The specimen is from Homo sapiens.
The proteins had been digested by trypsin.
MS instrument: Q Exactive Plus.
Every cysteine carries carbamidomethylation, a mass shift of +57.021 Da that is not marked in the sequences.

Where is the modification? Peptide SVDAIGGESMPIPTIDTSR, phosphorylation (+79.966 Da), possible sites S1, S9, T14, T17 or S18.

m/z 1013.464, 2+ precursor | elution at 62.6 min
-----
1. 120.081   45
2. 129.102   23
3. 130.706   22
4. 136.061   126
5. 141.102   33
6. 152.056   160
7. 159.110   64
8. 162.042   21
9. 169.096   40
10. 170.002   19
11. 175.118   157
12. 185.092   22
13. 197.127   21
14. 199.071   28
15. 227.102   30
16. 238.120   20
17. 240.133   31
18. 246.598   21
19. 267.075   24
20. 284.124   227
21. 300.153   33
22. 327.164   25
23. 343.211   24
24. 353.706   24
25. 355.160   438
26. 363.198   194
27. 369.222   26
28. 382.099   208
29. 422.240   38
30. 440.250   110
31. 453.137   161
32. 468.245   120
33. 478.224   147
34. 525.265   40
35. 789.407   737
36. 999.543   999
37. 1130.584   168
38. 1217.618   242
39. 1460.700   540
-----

Localized to S1: S[Phospho]VDAIGGESMPIPTIDTSR. S1 fits b3 at 382.099, y11 at 1217.618 and y14 at 1460.700; the alternative, S9, fails to. The site that agrees with y7 at 789.407, y9 at 999.543 and y14 at 1460.700 is S1 and not T14. The fragment evidence, y7 at 789.407, y9 at 999.543 and y14 at 1460.700, agrees with S1 but not with T17.

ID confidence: 0.99
Ions assigned: 175.118 y1 | 363.198 y3 | 478.224 y4 | 789.407 y7 | 999.543 y9 | 1130.584 y10 | 1217.618 y11 | 1460.700 y14 | 267.075 b2 | 382.099 b3 | 453.137 b4 | 169.096 b2-H3PO4 | 284.124 b3-H3PO4 | 355.160 b4-H3PO4 | 468.245 b5-H3PO4 | 525.265 b6-H3PO4 | 300.153 internal DAI